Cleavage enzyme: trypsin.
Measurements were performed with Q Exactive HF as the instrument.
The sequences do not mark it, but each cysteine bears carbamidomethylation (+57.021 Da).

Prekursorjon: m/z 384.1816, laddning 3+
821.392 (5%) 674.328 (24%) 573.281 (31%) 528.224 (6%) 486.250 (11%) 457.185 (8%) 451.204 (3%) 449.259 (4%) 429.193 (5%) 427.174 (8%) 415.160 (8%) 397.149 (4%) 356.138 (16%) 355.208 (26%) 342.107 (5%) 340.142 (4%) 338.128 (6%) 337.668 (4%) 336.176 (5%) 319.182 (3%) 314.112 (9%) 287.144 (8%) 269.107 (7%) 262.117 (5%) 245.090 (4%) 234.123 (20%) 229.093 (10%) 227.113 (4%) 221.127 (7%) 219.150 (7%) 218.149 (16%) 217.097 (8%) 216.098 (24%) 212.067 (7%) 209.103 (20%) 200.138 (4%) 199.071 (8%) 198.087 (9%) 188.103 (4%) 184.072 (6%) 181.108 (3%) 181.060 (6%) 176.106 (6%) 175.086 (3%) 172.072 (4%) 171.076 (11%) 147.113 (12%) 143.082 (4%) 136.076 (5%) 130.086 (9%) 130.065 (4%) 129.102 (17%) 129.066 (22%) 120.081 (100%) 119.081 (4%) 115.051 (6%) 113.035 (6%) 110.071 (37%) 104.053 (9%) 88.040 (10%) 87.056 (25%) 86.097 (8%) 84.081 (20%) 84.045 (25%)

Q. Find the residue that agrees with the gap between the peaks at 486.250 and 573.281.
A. Peak-to-peak difference 87.031; matches serine (S), residue mass 87.032.

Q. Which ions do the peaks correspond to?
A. 147.113 y1, 218.149 y2, 355.208 y3, 486.250 y4, 573.281 y5, 287.144 y5^2, 674.328 y6, 337.668 y6^2, 821.392 y7, 216.098 b2, 129.102 y1-H2O, 130.086 y1-NH3, 200.138 y2-H2O, 198.087 b2-H2O, 199.071 b2-NH3, 188.103 a2, 181.108 int. HA-CO, 209.103 int. HA, 229.093 int. NN, 234.123 int. NF-CO, 262.117 int. NF, 269.107 int. MH, 338.128 int. SMH-H2O, 340.142 int. MHA, 356.138 int. SMH, 427.174 int. SMHA, 457.185 int. TSMH, 84.081 imm(K-NH3), 87.056 imm(N), 104.053 imm(M), 110.071 imm(H), 120.081 imm(F)

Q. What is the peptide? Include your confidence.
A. TNNFTSMHAK (confidence 0.99)

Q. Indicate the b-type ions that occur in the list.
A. b2.

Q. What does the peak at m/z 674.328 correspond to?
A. The m/z 674.328 peak is y6, meaning the last 6 residues (TSMHAK), charge 1+.